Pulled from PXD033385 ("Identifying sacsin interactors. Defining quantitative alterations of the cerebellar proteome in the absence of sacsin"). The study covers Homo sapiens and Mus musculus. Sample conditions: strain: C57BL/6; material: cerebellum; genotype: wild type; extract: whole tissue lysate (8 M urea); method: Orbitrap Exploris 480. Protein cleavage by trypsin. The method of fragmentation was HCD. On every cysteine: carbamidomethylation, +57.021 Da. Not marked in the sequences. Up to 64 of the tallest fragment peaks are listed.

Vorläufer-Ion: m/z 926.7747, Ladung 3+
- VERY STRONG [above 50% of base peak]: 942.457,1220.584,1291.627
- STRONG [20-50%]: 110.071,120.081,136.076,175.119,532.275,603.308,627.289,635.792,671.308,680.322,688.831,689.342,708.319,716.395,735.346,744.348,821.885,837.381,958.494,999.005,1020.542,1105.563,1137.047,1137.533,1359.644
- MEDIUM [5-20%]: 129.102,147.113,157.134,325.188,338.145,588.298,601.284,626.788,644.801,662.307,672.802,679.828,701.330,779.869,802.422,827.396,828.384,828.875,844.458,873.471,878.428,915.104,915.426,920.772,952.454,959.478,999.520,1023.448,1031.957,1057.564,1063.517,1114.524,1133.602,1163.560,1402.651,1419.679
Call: EAHDAFRSSLSSAQADFNQLAELDR
Probability correct: 0.99
Other possibilities: nothing close
PTMs: none | Chemical formula: C117H180N36O43 | Measured neutral mass: 2777.302 Da | Order not shown by the fragments: E1-H3, A5-L10, E22-D24
Peak assignments: 1220.584 (y10+); 1291.627 (y11+); 744.348 (b14++); 603.308 (y5+); 837.381 (b16++); 958.494 (y8+); 1105.563 (y9+); 671.308 (b13-H2O++); 110.071 (immonium H); 175.119 (y1+); 716.395 (y6+); 120.081 (immonium F); 1359.644 (b13+); 635.792 (b12-H2O++); 532.275 (y4+); 735.346 (b14-H2O++); 680.322 (b13++); 844.458 (y7+); 779.869 (b15++); 828.384 (b16-H2O++); 1163.560 (y21++); 920.772 (precursor-H2O+++); 1114.524 (b10+); 1419.679 (y12+); 338.145 (b3+); 644.801 (b12++); 1031.957 (b19++); 1402.651 (y12-NH3+); 828.875 (b16-NH3++); 1023.448 (b19-NH3++); 601.284 (b11++); 701.330 (y12-H2O++)